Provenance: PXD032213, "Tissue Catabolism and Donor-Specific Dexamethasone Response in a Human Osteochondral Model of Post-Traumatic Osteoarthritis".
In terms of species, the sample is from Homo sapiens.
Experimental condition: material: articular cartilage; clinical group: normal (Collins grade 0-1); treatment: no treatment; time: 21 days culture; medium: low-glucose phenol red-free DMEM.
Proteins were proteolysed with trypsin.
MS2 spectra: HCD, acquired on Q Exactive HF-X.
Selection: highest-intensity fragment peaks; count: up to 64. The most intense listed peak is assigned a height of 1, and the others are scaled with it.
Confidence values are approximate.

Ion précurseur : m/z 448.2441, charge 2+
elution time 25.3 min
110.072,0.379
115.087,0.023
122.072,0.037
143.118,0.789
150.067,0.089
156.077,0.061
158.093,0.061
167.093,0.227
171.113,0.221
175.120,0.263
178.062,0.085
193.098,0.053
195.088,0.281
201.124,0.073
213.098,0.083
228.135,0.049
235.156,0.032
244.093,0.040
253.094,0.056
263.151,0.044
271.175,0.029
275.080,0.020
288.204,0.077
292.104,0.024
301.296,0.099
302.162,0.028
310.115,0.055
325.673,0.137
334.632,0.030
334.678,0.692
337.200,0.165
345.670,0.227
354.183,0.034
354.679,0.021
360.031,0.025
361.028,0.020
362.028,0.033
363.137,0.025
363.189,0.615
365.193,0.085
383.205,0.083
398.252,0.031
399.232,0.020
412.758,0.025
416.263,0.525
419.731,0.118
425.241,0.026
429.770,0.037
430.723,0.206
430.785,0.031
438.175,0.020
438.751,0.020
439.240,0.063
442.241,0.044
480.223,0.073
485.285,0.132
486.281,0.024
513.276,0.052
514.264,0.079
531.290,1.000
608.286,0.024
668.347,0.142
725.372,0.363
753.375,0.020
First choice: GLGHDQLR
How sure: favoured
Also possible: none found
Observed mass: 894.474 Da
Assignments:
ion	m/z
y1	175.120
y2	288.204
y3	416.263
y4	531.290
y5	668.347
y5++	334.678
y6	725.372
y6++	363.189
y7++	419.731
b2	171.113
b3	228.135
b4	365.193
b5	480.223
b6	608.286
y1-NH3	158.093
y2-NH3	271.175
y3-H2O	398.252
y3-NH3	399.232
y4-H2O	513.276
y4-NH3	514.264
y5-H2O++	325.673
y6-H2O++	354.183
y6-NH3++	354.679
a2	143.118
a4	337.200
precursor-H2O++	439.240
GH-CO internal	167.093
GH internal	195.088
DQ internal	244.093
HD internal	253.094
GHD internal	310.115
GHDQ internal	438.175
H immonium	110.072